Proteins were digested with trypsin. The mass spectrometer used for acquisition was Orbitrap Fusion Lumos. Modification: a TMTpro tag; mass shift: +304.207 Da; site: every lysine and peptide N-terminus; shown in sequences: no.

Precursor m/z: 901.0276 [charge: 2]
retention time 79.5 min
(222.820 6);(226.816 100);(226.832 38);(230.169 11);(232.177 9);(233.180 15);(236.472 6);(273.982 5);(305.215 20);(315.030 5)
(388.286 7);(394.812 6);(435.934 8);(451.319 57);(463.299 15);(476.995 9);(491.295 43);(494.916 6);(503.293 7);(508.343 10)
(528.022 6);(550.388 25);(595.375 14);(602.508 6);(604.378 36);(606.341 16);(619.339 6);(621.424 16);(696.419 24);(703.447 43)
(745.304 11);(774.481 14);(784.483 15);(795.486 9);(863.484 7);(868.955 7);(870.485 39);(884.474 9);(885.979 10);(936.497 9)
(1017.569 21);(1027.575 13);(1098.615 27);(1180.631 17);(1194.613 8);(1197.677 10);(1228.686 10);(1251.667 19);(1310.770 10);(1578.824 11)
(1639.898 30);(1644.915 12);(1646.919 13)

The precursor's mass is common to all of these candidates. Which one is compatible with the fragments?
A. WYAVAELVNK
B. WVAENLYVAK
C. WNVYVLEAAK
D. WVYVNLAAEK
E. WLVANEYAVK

Chosen: E (WLVANEYAVK).

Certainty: 0.99
Assigned peaks:
mz,ion
451.319,y1
550.388,y2
621.424,y3
784.483,y4
1027.575,y6
1098.615,y7
1197.677,y8
1310.770,y9
491.295,b1
604.378,b2
703.447,b3
774.481,b4
1017.569,b6
1180.631,b7
1251.667,b8
463.299,a1
305.215,tag ion